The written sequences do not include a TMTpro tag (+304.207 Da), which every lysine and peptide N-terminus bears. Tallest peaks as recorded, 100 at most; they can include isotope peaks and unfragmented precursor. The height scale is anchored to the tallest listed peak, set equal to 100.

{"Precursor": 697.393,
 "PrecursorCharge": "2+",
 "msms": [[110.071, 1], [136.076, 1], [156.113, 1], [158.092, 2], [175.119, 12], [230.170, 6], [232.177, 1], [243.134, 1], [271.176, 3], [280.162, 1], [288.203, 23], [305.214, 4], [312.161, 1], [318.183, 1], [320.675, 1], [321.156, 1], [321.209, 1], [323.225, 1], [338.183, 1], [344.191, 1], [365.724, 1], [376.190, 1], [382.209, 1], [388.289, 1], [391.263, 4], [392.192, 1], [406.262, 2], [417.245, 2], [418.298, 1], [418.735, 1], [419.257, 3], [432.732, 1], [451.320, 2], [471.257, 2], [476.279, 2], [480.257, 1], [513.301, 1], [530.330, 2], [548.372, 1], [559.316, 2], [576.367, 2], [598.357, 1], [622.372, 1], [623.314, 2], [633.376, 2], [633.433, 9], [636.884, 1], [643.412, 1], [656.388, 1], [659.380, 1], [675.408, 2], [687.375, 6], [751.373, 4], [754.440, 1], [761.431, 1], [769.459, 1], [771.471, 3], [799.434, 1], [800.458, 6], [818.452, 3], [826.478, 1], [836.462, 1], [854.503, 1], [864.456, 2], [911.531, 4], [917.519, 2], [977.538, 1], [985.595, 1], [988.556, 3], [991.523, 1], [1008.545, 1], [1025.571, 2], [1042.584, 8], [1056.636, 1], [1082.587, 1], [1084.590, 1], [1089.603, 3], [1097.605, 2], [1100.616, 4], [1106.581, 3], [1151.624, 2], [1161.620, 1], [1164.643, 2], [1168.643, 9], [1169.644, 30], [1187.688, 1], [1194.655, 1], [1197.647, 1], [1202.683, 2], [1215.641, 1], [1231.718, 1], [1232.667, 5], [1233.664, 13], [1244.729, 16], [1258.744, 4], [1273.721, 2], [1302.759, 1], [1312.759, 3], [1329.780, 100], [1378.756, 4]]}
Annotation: 175.119 is y(1) +R, 288.203 is y(2) +I, 417.245 is y(3) +E, 530.330 is y(4) +L, 643.412 is y(5) +I, 771.471 is y(6) +Q, 419.257 is b(1) +N, 476.279 is b(2) +G, 623.314 is b(3) +M(+15.99), 751.373 is b(4) +Q, 864.456 is b(5) +I, 977.538 is b(6) +L, 1106.581 is b(7) +E, 158.092 is y(1)-NH3, 271.176 is y(2)-NH3, 513.301 is y(4)-NH3, 754.440 is y(6)-NH3, 854.503 is y(7)-CH4SO, 911.531 is y(8)-CH4SO, 559.316 is b(3)-CH4SO, 687.375 is b(4)-CH4SO, 800.458 is b(5)-CH4SO, 1042.584 is b(7)-CH4SO, 391.263 is a(1), 836.462 is a(5), 305.214 is cleaved tag
Candidate sequences:
1. NGM(+15.99)QILEIR [very strong, 99%]
Calculated mass: 1392.7720 Da
Explained intensity: 26%
Cleavages seen: 8 of 8
Organism: Mus musculus
Measured neutral mass: 1392.771 Da

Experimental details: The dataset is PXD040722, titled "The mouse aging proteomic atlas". Species: Mus musculus. Sample conditions: strain: C57BL/6J; genotype: wild type; mixed in run: ages 6, 15, 24 and 30 months. Protein digestion was performed with trypsin. The data come from Orbitrap Fusion Lumos.